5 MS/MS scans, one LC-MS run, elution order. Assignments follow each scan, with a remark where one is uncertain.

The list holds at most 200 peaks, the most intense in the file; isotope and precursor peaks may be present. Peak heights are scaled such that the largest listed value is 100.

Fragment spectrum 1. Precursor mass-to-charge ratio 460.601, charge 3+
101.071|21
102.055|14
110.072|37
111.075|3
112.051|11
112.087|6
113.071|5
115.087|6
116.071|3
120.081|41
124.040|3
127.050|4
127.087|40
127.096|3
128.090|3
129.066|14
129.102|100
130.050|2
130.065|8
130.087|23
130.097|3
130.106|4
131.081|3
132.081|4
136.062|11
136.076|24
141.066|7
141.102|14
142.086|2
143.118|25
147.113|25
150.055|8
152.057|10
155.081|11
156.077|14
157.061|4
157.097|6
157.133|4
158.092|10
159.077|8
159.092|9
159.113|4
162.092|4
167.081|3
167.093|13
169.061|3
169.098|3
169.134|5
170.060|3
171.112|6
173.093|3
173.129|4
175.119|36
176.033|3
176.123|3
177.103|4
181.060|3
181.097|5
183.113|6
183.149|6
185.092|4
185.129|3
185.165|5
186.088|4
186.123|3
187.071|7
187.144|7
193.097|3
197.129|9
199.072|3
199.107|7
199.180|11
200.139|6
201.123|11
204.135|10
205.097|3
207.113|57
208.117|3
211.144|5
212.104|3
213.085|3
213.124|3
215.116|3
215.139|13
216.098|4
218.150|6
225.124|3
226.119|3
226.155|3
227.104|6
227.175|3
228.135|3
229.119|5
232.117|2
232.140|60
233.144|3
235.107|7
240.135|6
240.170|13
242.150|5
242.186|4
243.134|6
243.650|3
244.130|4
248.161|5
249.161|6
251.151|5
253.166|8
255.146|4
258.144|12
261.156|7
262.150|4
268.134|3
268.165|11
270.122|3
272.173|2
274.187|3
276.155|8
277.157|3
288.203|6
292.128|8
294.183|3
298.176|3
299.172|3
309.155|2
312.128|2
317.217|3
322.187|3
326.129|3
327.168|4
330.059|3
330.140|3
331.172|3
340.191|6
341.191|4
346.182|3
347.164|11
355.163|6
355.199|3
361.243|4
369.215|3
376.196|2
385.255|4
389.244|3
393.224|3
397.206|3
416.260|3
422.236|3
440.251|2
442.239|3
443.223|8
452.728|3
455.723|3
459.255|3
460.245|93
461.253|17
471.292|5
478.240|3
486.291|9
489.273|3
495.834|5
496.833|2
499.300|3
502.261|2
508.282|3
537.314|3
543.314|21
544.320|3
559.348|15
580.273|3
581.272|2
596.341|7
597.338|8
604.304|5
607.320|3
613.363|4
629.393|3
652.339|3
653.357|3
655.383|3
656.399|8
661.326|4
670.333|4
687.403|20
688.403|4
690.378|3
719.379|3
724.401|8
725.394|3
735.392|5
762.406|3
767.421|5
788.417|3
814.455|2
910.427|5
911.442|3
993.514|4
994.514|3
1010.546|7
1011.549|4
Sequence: AGLKPEQLGPLEK
Est. probability: 0.99
Intensity explained: 19% | Bond coverage: 10 of 12 | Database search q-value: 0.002 | Order not fixed by the main ion series: A1-G2, P5-E6
Annotation:
129.102: y1-H2O
147.113: y1
130.087: y1-NH3
101.071: a2
543.314: y5
129.066: b2
102.055: immonium E
258.144: y2-H2O
486.291: y4
656.399: y6
724.401: b7
276.155: y2
596.341: b6
1010.546: y9
242.150: b3
1011.549: y9 13C
544.320: y5 13C
389.244: y3
277.157: y2 13C
243.650: y4++

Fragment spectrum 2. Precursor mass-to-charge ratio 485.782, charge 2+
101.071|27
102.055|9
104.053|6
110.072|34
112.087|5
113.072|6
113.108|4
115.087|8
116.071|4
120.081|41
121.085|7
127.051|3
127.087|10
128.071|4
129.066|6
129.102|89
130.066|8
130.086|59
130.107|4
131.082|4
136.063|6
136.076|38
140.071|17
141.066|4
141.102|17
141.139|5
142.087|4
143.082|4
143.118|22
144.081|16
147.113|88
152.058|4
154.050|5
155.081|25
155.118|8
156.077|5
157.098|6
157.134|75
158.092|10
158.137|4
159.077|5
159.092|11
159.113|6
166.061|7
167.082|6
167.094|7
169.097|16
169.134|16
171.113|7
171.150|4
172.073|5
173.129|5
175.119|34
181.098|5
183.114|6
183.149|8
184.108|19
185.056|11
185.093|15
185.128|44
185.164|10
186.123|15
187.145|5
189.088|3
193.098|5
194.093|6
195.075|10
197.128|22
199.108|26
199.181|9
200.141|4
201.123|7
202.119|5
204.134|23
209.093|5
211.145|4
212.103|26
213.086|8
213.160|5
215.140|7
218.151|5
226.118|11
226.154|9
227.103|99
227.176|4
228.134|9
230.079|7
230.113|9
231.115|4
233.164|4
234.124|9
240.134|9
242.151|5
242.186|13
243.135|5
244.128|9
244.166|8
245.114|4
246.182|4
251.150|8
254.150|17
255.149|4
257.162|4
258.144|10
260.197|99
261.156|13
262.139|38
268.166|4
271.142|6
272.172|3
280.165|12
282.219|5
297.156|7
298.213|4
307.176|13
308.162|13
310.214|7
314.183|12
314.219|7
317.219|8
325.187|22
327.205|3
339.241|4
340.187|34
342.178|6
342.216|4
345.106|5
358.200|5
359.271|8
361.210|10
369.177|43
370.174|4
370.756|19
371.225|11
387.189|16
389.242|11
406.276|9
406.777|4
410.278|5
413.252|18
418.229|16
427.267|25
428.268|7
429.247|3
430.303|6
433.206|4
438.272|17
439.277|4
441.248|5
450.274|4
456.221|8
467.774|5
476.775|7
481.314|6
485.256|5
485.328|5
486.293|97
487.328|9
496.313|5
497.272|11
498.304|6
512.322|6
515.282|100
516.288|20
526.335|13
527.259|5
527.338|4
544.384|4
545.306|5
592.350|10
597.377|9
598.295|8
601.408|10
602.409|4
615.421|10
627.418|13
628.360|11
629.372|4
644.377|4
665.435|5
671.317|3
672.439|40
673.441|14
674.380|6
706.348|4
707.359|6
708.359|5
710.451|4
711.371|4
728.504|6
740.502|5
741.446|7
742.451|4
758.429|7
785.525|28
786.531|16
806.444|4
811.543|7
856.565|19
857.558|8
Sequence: QTLLPGVDK
Est. probability: 0.98
Intensity explained: 27% | Bond coverage: 7 of 8 | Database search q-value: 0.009 | Order not fixed by the main ion series: Q1-T2
Annotation:
515.282: y5
129.102: y1-H2O
147.113: y1
130.086: y1-NH3
369.177: internal PGVD
262.139: y2
101.071: a1
212.103: b2-H2O
325.187: b3-H2O
516.288: y5 13C
438.272: b4-H2O
254.150: internal PGV
418.229: y4
371.225: y7++
628.360: y6
497.272: y5-H2O
592.350: b6-H2O
258.144: y5++
361.210: y3
244.128: y2-H2O
230.113: b2
213.086: b2-NH3
741.446: y7
476.775: prec-H2O++
202.119: a2
439.277: b4-H2O 13C
245.114: y2-NH3
130.107: y1-H2O 13C
742.451: y7 13C
268.166: internal LPG
806.444: b8-H2O

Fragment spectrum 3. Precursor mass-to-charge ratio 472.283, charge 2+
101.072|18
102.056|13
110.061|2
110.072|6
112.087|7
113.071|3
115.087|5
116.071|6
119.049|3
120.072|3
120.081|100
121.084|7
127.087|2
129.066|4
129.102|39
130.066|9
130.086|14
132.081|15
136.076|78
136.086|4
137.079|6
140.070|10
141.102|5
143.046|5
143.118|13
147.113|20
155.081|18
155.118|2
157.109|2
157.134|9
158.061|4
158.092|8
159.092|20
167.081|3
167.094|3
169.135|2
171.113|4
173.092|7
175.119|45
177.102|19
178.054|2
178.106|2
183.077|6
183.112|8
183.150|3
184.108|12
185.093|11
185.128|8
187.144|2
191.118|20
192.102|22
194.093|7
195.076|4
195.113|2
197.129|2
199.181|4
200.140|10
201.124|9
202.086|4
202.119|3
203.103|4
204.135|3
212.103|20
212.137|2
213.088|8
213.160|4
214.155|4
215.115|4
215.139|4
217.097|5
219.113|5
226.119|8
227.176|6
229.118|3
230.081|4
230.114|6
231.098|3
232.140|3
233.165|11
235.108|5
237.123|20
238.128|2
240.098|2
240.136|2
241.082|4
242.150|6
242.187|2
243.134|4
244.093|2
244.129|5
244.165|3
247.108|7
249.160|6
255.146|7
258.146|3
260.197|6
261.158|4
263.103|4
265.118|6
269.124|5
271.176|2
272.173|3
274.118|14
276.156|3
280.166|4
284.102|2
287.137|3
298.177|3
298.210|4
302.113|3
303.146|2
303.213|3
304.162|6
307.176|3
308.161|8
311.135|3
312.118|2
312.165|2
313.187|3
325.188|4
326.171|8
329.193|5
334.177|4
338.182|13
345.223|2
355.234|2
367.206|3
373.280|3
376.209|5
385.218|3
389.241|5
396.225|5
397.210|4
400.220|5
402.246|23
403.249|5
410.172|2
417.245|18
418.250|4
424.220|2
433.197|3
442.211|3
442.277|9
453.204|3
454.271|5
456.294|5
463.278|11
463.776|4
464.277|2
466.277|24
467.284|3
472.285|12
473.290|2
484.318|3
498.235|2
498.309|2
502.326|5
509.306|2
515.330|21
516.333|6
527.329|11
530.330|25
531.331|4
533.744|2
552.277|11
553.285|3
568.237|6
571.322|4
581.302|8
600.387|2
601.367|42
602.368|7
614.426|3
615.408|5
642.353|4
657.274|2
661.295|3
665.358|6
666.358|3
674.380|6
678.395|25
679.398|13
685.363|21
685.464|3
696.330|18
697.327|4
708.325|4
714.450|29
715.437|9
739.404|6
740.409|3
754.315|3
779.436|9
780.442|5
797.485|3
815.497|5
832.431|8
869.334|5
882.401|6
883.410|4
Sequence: QTIALLER
Est. probability: 0.99
Intensity explained: 22% | Bond coverage: 7 of 7 | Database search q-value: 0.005 | Order not fixed by the main ion series: none
Annotation:
175.119: y1
601.367: y5
714.450: y6
530.330: y4
212.103: b2-H2O
101.072: a1
417.245: y3
102.056: immonium E
472.285: prec++
463.278: prec-H2O++
326.171: b3-NH3
158.092: y1-NH3
213.088: b2-NH3
602.368: y5 13C
112.087: immonium R-NH3
304.162: y2
230.114: b2
400.220: y3-NH3
815.497: y7
396.225: b4-H2O
397.210: b4-NH3
463.776: prec-H2O++ 13C
325.188: b3-H2O
298.210: internal IAL
531.331: y4 13C
418.250: y3 13C
202.119: a2
287.137: y2-NH3
797.485: y7-H2O
509.306: b5-H2O
157.109: y1-H2O
464.277: prec-H2O++ 13C2
Likely interfering peptide: LFNELGPR/2 at m/z 473.26, with b2 261.158, y2 272.173, y3 329.193, y4 442.277, y5 571.322, y6 685.363, y7 832.431

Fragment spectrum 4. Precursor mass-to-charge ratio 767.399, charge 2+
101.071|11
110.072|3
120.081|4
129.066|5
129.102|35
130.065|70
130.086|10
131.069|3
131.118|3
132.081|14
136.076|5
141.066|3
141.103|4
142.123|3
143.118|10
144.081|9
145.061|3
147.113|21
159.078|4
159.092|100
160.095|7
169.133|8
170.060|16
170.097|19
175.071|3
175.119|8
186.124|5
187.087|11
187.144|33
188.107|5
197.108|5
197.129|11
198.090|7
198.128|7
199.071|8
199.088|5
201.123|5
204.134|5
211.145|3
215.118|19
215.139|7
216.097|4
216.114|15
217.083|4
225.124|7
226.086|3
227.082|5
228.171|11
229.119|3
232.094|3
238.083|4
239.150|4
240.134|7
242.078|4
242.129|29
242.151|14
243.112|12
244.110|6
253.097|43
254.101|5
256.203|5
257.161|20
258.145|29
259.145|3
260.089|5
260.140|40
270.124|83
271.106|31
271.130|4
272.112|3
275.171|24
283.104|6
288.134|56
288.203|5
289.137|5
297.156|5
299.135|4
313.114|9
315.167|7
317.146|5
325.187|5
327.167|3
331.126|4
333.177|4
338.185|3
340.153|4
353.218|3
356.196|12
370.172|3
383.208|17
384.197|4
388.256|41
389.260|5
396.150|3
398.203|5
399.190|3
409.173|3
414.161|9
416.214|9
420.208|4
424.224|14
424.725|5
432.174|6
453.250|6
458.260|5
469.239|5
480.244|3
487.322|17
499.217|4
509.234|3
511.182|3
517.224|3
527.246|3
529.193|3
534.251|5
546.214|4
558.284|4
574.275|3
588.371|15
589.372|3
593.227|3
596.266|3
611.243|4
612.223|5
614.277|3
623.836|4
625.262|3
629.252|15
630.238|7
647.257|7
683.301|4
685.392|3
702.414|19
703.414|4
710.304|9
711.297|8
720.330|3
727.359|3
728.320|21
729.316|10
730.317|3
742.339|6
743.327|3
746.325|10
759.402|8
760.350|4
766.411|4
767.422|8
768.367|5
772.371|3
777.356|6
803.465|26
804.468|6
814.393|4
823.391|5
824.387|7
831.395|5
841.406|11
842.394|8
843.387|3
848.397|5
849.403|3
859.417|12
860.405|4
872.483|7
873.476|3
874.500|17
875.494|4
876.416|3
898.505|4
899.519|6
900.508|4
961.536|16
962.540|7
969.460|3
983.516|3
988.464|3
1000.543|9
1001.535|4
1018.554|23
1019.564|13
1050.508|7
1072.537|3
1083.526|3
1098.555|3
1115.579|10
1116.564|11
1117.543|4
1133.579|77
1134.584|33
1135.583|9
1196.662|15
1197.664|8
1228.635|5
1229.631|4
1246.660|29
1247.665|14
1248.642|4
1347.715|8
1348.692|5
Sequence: no peptide assigned

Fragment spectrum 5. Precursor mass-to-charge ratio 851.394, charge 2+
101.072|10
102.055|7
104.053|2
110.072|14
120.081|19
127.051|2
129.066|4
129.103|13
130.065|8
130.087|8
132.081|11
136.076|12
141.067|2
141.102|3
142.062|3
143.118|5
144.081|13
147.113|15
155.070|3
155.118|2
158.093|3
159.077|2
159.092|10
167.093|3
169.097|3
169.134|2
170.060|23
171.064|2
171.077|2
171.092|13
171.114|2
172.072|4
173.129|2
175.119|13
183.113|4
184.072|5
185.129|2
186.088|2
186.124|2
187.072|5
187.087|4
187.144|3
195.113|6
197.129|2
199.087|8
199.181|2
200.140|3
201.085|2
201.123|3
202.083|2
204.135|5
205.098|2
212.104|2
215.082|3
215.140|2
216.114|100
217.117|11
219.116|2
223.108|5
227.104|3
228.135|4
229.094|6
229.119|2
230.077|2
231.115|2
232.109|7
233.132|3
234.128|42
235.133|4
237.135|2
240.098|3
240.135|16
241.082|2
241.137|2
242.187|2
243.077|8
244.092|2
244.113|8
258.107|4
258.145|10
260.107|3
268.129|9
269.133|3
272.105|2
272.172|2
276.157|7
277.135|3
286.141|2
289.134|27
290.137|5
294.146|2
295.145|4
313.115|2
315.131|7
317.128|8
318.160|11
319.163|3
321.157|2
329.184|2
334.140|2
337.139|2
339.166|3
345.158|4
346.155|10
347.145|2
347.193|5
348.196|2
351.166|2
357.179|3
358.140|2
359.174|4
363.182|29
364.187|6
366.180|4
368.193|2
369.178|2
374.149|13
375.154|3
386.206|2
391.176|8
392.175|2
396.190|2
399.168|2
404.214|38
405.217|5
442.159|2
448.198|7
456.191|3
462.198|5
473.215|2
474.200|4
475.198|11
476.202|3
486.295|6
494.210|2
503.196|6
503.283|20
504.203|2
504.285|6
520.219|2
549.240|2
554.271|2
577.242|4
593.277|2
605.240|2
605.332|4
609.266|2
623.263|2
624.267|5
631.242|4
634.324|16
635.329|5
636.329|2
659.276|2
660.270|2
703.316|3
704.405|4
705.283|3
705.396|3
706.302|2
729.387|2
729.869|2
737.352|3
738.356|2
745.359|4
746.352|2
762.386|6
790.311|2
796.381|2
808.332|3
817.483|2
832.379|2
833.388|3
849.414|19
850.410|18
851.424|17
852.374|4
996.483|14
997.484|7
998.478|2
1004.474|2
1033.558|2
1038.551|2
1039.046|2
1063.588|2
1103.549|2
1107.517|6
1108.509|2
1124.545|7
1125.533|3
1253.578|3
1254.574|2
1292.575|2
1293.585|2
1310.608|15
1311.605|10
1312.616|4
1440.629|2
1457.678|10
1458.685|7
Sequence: none found

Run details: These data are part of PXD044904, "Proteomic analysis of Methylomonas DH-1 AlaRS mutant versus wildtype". Sampled organism(s): Methylomonas sp. Experimental condition: strain: DH-1; material: cells; medium: nitrate mineral salts medium with 20% methane. Proteolysis was carried out with trypsin. The fragmentation method was HCD, and the measurements were made on Q Exactive Plus.